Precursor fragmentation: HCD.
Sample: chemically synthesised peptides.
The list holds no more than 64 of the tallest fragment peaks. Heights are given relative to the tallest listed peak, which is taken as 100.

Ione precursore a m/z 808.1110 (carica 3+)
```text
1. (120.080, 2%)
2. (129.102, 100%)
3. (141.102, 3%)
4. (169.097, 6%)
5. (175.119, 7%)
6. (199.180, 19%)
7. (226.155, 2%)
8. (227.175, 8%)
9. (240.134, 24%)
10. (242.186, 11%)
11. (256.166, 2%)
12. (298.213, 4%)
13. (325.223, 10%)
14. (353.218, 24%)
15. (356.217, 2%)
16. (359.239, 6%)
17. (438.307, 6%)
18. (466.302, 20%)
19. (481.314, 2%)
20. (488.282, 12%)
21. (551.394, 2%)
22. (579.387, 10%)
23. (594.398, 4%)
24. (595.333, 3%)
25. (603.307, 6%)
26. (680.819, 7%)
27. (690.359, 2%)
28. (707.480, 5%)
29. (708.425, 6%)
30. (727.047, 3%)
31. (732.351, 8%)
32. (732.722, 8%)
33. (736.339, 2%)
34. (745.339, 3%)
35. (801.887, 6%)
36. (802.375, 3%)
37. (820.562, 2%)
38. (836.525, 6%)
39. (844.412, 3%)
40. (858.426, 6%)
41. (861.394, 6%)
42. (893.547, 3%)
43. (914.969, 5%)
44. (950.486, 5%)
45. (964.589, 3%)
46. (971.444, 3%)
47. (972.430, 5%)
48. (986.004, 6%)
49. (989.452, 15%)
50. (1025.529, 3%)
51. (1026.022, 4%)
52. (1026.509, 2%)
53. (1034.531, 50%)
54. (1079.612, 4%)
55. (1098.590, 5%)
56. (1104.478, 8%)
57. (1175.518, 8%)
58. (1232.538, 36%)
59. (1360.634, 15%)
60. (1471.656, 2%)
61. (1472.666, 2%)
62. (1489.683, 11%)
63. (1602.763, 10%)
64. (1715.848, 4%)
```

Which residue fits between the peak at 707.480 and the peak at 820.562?
Measured gap 113.082 versus residue mass 113.084: a match to leucine or isoleucine (L/I).

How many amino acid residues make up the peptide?
22 residues in total.

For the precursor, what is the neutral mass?
Mass (neutral) 2421.311 Da, computed as (m/z − 1.00728) × 3.

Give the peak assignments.
175.119 = y1, 359.239 = y3, 488.282 = y4, 603.307 = y5, 732.351 = y6, 861.394 = y7, 989.452 = y8, 1104.478 = y9, 1175.518 = y10, 1232.538 = y11, 1360.634 = y12, 680.819 = y12 2+, 1489.683 = y13, 745.339 = y13 2+, 1602.763 = y14, 801.887 = y14 2+, 1715.848 = y15, 858.426 = y15 2+, 914.969 = y16 2+, 950.486 = y17 2+, 986.004 = y18 2+, 1034.531 = y19 2+, 1098.590 = y20 2+, 732.722 = y20 3+, 227.175 = b2, 594.398 = b6, 707.480 = b7, 820.562 = b8, 971.444 = y8-H2O, 972.430 = y8-NH3, 1471.656 = y13-H2O, 736.339 = y13-H2O 2+, 1025.529 = y19-H2O 2+, 1026.022 = y19-NH3 2+, 199.180 = a2, 141.102 = internal-PA-CO, 169.097 = internal-PA, 226.155 = internal-KP, 240.134 = internal-PAA, 242.186 = internal-LK, 256.166 = internal-AAL, 298.213 = internal-ALL, 353.218 = internal-PAAL, 356.217 = internal-LLE, 466.302 = internal-PAALL, 579.387 = internal-PAALLL, 1472.666 = y13-H2O iso1

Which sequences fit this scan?
- LLKPAALLLEKGADQEEDEALR (confidence 0.99)